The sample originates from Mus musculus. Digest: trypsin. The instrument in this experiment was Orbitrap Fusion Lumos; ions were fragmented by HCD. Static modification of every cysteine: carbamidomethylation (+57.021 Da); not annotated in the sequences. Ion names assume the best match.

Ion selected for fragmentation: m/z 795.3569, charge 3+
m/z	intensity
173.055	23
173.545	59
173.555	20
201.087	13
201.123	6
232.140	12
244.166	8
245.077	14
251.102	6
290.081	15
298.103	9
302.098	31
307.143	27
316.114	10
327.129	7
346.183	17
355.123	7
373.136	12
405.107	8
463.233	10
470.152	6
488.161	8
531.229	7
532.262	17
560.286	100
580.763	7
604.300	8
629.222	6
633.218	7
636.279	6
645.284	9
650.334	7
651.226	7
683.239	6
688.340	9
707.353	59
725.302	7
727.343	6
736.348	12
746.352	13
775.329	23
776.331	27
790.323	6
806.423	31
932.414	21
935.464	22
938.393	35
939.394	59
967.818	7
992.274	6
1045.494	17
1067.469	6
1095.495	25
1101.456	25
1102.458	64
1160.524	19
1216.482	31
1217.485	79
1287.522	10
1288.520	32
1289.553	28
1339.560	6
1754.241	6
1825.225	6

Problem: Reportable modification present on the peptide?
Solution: Yes, it has deamidation on N10.

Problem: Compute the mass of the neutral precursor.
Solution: 2383.049 Da, calculated as (m/z − 1.00728) × 3.

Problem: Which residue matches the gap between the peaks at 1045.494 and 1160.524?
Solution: For a gap of 115.030, the match is asparagine (N) with deamidation, with residue mass 115.027.

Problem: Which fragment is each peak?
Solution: 307.14 -> y2; 405.11 -> CED internal; 463.23 -> y4; 560.29 -> y5; 580.76 -> b10++; 636.28 -> b11-H2O++; 645.28 -> b11++; 688.34 -> b6; 707.35 -> y6; 725.30 -> b12++; 775.33 -> y13-H2O++; 806.42 -> y7; 932.41 -> b8; 935.46 -> y8; 1045.49 -> b9; 1095.50 -> y9; 1160.52 -> b10; 1339.56 -> y11

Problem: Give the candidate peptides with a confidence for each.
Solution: IKGTQCEDIN(deam)ECEVFPGVCK
P(correct): 99%

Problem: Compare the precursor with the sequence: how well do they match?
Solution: -0.2 ppm, based on a calculated m/z of 795.3571.

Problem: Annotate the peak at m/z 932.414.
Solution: The signal at m/z 932.414 corresponds to b8, namely the first 8 residues (IKGTQCED), charge 1+.

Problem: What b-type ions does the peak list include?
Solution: b6, b8, b9, b10, b11 and b12.